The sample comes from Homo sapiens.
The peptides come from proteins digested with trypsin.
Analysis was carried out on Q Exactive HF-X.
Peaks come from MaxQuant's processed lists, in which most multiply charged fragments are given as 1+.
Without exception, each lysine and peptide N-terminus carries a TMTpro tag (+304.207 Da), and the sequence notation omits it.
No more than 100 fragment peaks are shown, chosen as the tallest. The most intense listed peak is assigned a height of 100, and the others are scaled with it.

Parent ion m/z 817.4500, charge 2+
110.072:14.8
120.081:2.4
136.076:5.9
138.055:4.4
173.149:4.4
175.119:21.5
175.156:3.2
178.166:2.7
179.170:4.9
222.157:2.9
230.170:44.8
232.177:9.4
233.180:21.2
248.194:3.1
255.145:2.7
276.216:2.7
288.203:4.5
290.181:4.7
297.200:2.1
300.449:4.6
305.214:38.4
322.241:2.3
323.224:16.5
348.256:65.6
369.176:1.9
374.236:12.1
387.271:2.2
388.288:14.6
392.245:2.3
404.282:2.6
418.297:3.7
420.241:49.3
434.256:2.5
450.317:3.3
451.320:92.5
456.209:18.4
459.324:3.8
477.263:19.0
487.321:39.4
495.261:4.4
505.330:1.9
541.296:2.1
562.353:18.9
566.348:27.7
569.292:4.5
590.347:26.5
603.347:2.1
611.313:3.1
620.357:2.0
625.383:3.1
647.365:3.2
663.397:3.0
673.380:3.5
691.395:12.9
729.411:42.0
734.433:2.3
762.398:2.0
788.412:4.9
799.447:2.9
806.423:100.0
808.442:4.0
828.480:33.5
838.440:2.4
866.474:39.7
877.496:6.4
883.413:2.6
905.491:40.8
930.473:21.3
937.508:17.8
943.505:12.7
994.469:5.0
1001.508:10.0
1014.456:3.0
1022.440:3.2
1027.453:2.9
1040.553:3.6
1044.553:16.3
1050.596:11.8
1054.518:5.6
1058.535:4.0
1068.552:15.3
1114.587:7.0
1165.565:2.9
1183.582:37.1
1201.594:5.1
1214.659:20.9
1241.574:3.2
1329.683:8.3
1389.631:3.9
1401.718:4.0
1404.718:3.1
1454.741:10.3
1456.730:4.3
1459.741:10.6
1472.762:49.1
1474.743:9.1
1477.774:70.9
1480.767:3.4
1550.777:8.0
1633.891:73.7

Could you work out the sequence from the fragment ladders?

With a charge of 2+, the precursor at m/z 817.4500 amounts to 1632.885 Da as a neutral molecule.

y ladder, starting at 19.018 for water plus a proton, read from the C-terminus:
y1 451.320: +432.302 = K(+304.21)
y2 566.348: +115.028 = a mass that would fit D
y3 729.411: +163.063 = Y
y4 828.480: +99.069 = V
y5 943.505: +115.025 = D
y6 1044.553: +101.048 = T
y8 1214.659: +170.106 = a gap that may be A + V, or G + L/I (this step gives no order)
From the last y ion to the whole peptide (MH+): 419.23 = D with the terminal +304.21

Beginning at a proton (1.007), read the b ions from the N-terminus:
b1 420.241: +419.234 = D with the terminal +304.21
b2 477.263: +57.022 = G
b3 590.347: +113.084 = L/I
b4 691.395: +101.048 = T
b5 806.423: +115.028 = D
b6 905.491: +99.068 = V
b7 1068.552: +163.061 = Y
b8 1183.582: +115.030 = a mass that would fit D
The whole peptide (MH+ - H2O) lies 432.30 above the last b ion, matching K(+304.21)

Result: DGLTDVY{115.030}K, incomplete where a mass is shown. L = Leu or Ile.

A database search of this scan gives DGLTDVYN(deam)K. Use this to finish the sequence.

The gap of 115.030 is N(deam), calculated 115.027.
The peptide's calculated mass is 1632.886 Da.

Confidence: 99%
Fragment annotation:
806.423 → b5
451.320 → y1
1633.891 → prec
420.241 → b1
729.411 → y3
905.491 → b6
305.214 → tag ion
1183.582 → b8
828.480 → y4
566.348 → y2
590.347 → b3
1214.659 → y8
477.263 → b2
562.353 → a3
1044.553 → y6
1068.552 → b7
691.395 → b4
943.505 → y5
877.496 → a6
136.076 → immonium Y
788.412 → b5-H2O
808.442 → prec-H2O²⁺
1040.553 → a7
673.380 → b4-H2O
663.397 → a4
1165.565 → b8-H2O
392.245 → a1